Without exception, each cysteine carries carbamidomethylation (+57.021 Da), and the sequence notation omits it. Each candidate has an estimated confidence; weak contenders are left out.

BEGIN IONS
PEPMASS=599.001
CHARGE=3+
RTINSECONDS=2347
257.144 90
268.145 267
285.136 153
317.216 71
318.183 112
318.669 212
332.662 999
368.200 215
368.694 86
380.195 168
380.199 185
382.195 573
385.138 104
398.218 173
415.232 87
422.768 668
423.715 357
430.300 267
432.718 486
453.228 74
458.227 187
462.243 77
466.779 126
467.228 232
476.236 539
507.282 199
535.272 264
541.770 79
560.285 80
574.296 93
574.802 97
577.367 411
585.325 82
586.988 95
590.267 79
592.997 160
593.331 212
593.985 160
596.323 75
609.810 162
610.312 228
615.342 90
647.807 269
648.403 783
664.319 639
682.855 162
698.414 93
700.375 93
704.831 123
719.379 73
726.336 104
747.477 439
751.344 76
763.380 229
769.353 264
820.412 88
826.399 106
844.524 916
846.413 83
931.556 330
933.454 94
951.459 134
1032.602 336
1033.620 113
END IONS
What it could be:
1) HFIHEVTSPVAFLGLK 0.99
Molecular formula: C86H131N21O21
Calculated monoisotopic mass: 1793.9828 Da
Backbone bonds with an ion: 12 of 15
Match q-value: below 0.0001
Neutral mass: 1793.981 Da
Stretches of unproven order: H1-F2, G14-K16
Fragment ions: b4(2+) at 268.145, b2 at 285.136, y3 at 317.216, b5(2+) at 332.662, b6(2+) at 382.195, b3 at 398.218, internal-PVAF at 415.232, y8(2+) at 422.768, b7-H2O(2+) at 423.715, y4 at 430.300, b7(2+) at 432.718, b8-H2O(2+) at 467.228, b8(2+) at 476.236, a4 at 507.282, b4 at 535.272, b10(2+) at 574.296, b10(2+) iso1 at 574.802, y5 at 577.367, precursor-H2O(3+) at 592.997, precursor-NH3(3+) at 593.331, b11(2+) at 609.810, b11(2+) iso1 at 610.312, y6 at 648.403, b5 at 664.319, y7 at 747.477, b6 at 763.380, y8 at 844.524, b7-H2O at 846.413, y9 at 931.556, b8-H2O at 933.454, b8 at 951.459, y10 at 1032.602

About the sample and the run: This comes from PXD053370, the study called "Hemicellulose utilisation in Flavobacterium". The biological material was derived from Flavobacterium sp. F52. The sample: material: whole cells; medium: minimal A medium with glucose. The sample was digested using trypsin. Instrument of acquisition: Orbitrap Fusion.